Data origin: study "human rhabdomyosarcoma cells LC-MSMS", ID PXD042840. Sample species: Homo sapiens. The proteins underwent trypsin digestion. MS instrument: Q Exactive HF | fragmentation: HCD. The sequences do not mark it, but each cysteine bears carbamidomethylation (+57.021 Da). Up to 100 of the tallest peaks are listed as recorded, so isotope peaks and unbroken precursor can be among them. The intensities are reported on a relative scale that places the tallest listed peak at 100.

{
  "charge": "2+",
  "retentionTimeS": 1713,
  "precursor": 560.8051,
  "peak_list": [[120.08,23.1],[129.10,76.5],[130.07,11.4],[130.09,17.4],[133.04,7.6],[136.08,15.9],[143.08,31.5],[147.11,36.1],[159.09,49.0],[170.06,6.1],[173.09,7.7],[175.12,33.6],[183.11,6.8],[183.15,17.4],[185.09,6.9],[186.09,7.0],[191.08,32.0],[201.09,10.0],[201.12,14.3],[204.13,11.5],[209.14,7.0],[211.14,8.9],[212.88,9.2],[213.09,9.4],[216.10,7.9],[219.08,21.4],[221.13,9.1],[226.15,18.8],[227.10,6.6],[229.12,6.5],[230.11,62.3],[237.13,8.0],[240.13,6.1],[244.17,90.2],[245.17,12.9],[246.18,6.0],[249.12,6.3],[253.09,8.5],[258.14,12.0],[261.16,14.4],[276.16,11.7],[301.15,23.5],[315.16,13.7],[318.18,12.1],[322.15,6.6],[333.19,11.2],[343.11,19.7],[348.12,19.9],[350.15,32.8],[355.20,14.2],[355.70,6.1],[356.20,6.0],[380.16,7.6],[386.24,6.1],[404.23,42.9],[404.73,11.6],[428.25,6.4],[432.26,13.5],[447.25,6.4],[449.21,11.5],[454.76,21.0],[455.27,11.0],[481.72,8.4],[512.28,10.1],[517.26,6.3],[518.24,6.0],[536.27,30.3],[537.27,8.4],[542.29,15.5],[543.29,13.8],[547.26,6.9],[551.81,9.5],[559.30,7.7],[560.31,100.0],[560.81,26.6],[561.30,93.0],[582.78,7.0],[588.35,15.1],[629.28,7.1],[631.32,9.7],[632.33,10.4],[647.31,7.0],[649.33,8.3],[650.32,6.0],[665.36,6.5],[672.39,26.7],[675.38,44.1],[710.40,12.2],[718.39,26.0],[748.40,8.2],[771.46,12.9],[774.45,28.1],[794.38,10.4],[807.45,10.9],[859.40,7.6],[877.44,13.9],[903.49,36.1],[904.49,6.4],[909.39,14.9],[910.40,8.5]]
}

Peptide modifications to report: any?
None.

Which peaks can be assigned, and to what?
m/z 129.10: y(1)-H2O
m/z 130.09: y(1)-NH3
m/z 147.11: y(1)
m/z 185.09: a(2)
m/z 213.09: b(2)
m/z 226.15: y(2)-H2O
m/z 244.17: y(2)
m/z 245.17: y(2) isotope
m/z 322.15: a(3)
m/z 350.15: b(3)
m/z 355.20: y(3)-H2O
m/z 356.20: y(3)-H2O isotope
m/z 386.24: y(7)++
m/z 449.21: b(4)
m/z 454.76: y(8)++
m/z 455.27: y(8)++ isotope
m/z 512.28: y(9)++
m/z 631.32: b(6)-H2O
m/z 649.33: b(6)
m/z 672.39: y(6)
m/z 748.40: b(7)
m/z 771.46: y(7)
m/z 877.44: b(8)

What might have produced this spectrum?
PDHVSIVEPK (99%)

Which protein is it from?
Small ribosomal subunit protein uS3 (RPS3, P23396), residues 205 to 214.

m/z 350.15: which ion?
Peak at m/z 350.15, assigned b(3): the first 3 residues (PDH), charge 1+.